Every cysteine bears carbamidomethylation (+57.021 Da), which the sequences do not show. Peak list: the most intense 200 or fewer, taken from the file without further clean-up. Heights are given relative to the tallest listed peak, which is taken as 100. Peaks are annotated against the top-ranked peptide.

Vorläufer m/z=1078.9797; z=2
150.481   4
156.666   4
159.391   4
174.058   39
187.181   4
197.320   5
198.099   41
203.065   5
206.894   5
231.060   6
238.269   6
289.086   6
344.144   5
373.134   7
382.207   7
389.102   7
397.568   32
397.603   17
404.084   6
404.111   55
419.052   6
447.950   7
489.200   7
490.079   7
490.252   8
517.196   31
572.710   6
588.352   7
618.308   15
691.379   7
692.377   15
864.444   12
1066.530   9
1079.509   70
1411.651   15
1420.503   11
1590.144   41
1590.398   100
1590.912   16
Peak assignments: 404.111 b3 | 174.058 b1 | 517.196 b4 | 618.308 y5 | 1411.651 y12 | 864.444 y7 | 1066.530 y9 | 490.252 y4 | 489.200 a4 | 373.134 internal QDE | 289.086 b2 | 344.144 internal DDL
Assignment: [+42.0106]-MDDLQTSEETTFVQDEVK
Confidence: secure, 99%
Mods: acetylation on the N-terminus
Calculated mass: 2155.9467 Da
Precursor mass error: -0.9 ppm
Bond coverage: 9 of 17
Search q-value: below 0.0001
Source protein: T-complex-associated-testis-expressed 1-related (G4VSR3)
Organism: Schistosoma mansoni
Residues whose order the peaks leave open: Q5-T6, S7-E9, F12-V13, D15-K18

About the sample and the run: Sample from Schistosoma mansoni. Recorded for this sample: material: esophageal fragment of adult worm; time: adult, 45 days after mouse infection. For digestion, trypsin was used. Spectra from Q Exactive HF.